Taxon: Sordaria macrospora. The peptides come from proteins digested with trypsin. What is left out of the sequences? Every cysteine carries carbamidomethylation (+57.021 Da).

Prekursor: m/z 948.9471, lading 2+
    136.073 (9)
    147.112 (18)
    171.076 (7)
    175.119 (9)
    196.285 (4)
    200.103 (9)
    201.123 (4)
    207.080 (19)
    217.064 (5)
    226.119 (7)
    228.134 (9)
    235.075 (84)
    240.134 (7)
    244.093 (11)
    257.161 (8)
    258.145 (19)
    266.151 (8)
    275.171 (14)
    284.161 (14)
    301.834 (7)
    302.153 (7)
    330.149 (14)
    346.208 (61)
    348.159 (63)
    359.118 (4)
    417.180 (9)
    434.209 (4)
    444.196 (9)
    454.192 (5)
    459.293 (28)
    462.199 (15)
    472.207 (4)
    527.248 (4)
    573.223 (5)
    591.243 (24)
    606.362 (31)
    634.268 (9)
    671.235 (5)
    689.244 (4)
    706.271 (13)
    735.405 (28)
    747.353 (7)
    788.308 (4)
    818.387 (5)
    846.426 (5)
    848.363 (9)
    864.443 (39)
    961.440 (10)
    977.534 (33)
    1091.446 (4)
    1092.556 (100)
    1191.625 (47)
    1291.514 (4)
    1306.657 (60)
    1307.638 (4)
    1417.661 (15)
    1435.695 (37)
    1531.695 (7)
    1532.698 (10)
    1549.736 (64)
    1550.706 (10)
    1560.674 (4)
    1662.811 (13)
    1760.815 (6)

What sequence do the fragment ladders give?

Charge 2+ and m/z 948.9471 put the neutral mass of the precursor at 1895.880 Da.

The y-ion series, read from the C-terminus, with a start of 19.018 (water plus a proton):
y1 147.112: +128.094 = K
y2 275.171: +128.059 = Q
y3 346.208: +71.037 = A
y4 459.293: +113.085 = L/I
y5 606.362: +147.069 = F
y6 735.405: +129.043 = E
y7 864.443: +129.038 = E
y8 977.534: +113.091 = L/I
y9 1092.556: +115.022 = D
y10 1191.625: +99.069 = V
y11 1306.657: +115.032 = D
y12 1435.695: +129.038 = E
y13 1549.736: +114.041 = N
y14 1662.811: +113.075 = L/I
How far from the last y ion to MH+? 234.08 = a gap (could be M(+15.99) + S, in either order)

b ladder (N-terminus first), start = proton (1.007):
b2 235.075: +234.068 = a gap (could be M(+15.99) + S, in either order)
b3 348.159: +113.084 = L/I
b4 462.199: +114.040 = N
b5 591.243: +129.044 = E
b6 706.271: +115.028 = D

That gives <234.068>LNEDVDLEEFLAQK; these steps do not settle the rest. Any L could be I.

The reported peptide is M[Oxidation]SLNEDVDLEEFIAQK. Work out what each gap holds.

234.068 Da is M[Oxidation]S, whose residues add up to 234.067.
Its calculated mass is 1895.882 Da, and the precursor gives 1895.880.

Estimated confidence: firm
Peak identities:
147.112	y1+
171.076	b2-CH4SO+
200.103	int(AQ)
201.123	int(SL)
207.080	a2+
217.064	b2-H2O+
228.134	int(LN)
235.075	b2+
244.093	int(NE)
257.161	y2-H2O+
258.145	y2-NH3+
275.171	y2+
284.161	b3-CH4SO+
330.149	b3-H2O+
346.208	y3+
348.159	b3+
359.118	int(NED)
434.209	a4+
444.196	b4-H2O+
459.293	y4+
462.199	b4+
472.207	int(LNED)
527.248	b5-CH4SO+
591.243	b5+
606.362	y5+
689.244	b6-NH3+
706.271	b6+
735.405	y6+
788.308	b7-NH3+
846.426	y7-H2O+
864.443	y7+
977.534	y8+
1092.556	y9+
1191.625	y10+
1306.657	y11+
1435.695	y12+
1532.698	y13-NH3+
1549.736	y13+
1662.811	y14+